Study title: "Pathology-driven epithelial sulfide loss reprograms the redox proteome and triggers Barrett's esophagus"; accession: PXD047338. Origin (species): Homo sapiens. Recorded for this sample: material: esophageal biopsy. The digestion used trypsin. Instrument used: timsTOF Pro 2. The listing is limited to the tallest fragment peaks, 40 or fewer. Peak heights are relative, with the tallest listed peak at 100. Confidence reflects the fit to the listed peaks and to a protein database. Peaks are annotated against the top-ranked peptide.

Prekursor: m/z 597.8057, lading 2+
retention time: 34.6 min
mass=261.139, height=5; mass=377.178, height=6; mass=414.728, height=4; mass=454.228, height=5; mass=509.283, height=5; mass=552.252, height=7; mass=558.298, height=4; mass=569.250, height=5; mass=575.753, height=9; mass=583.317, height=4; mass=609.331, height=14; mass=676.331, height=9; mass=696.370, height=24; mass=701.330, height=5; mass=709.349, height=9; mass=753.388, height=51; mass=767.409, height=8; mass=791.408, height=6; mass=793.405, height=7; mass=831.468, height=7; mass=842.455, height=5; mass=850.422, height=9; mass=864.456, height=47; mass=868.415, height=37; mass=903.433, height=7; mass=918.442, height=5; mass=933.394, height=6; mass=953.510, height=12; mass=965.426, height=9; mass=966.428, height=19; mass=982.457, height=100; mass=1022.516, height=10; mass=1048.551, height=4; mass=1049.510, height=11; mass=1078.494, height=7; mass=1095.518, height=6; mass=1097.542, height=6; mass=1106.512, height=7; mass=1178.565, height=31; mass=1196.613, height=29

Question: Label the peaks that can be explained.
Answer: y5+ (609.331) | y6+ +S (696.370) | y7+ +G (753.388) | y8+ +D (868.415) | y9+ +N (982.457) | y9-NH3+ (965.426) | b6-NH3+ (569.250)

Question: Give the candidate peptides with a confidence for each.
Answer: VLNDGSVYTAR - confident, 99%

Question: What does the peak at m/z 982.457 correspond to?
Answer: m/z 982.457 = y9+; the last 9 residues (NDGSVYTAR), charge 1+.

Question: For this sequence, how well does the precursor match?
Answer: Calc. m/z 597.8093, error -6.0 ppm.

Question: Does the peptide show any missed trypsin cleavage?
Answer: No site was missed.